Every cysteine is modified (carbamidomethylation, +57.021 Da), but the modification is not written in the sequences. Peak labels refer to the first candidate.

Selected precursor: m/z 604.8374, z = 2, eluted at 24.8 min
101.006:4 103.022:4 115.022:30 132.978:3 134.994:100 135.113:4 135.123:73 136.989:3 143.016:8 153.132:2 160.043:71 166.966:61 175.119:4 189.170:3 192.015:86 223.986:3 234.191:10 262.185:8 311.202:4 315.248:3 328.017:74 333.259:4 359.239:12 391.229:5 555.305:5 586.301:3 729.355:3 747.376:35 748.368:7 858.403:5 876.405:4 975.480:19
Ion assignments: 153.13 (y1+); 311.20 (y3+); 747.38 (y7+); 876.41 (y8+); 975.48 (y9+); 555.31 (y10++); 234.19 (b2+); 333.26 (b3+); 135.12 (y1-H2O+); 729.36 (y7-H2O+); 858.40 (y8-H2O+); 315.25 (b3-H2O+)
Proposed sequence: VK[Label:13C(6)]VEPSHDASK[Label:13C(6)]
Confidence: 0.90
Mods: a heavy SILAC label on K2 and a heavy SILAC label on K11; Elemental formula: C39[13C]12H85N15O18; Theoretical neutral mass: 1207.6600 Da; Mass error: +0.2 ppm; Intensity explained: 25%; Protein match: Filamin-A (Flna, Q8BTM8); Observed mass: 1207.660 Da; Order not fixed by the main ion series: P5-D8, A9-S10

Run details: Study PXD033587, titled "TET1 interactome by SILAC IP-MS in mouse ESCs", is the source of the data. Taxonomy: Mus musculus. The sample was digested using trypsin. Spectra from LTQ Orbitrap Velos, fragmentation method HCD.